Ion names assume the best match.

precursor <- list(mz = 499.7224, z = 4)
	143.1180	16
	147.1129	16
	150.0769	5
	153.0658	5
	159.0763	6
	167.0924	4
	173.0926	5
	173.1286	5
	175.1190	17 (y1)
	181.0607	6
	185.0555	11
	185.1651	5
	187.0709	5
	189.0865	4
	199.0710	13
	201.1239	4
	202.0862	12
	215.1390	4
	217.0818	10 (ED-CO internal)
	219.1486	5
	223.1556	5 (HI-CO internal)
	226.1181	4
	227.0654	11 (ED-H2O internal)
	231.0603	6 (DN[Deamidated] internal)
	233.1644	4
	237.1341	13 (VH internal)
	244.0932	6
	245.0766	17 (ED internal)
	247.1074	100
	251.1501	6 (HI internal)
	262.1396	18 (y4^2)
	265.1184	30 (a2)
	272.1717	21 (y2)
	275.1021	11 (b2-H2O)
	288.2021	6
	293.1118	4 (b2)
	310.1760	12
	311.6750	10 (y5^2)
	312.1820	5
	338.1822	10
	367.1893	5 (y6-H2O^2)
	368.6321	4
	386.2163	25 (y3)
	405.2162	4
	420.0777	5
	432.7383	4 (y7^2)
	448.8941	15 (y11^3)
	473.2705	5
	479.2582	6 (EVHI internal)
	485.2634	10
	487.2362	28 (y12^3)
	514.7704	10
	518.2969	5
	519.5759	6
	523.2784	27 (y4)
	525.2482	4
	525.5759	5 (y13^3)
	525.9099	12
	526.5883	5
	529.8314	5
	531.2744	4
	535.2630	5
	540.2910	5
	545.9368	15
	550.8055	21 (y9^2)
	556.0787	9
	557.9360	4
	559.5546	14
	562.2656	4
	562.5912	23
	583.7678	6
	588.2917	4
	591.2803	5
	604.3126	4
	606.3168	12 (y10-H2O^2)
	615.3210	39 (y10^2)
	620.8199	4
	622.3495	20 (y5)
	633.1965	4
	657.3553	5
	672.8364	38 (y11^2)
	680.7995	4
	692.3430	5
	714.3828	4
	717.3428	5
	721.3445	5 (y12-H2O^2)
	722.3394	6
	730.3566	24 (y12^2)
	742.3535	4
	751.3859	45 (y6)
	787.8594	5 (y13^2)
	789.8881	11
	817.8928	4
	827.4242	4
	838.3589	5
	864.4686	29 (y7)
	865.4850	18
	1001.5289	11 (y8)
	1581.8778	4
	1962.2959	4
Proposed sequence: EYEDN[Deamidated]DEVHIEVHNPR (99%)
Modified residues: deamidation on N5
Elemental formula: C84H122N24O33
Calculated mass: 1994.8606 Da
Precursor error: -0.1 ppm
Backbone bonds with an ion: 14 of 15
From protein: Cleavage and polyadenylation specificity factor subunit 3 (CPSF3, Q9UKF6)
Species: Homo sapiens
Precursor neutral mass: 1994.860 Da

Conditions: The biological source of the sample is Homo sapiens. The sample: strain: NB4; material: cells; medium: RPMI-1640; method: label-free nanoLC-MS/MS, Q Exactive, Top10 HCD. The proteins were cleaved with trypsin. The fragments were produced by HCD.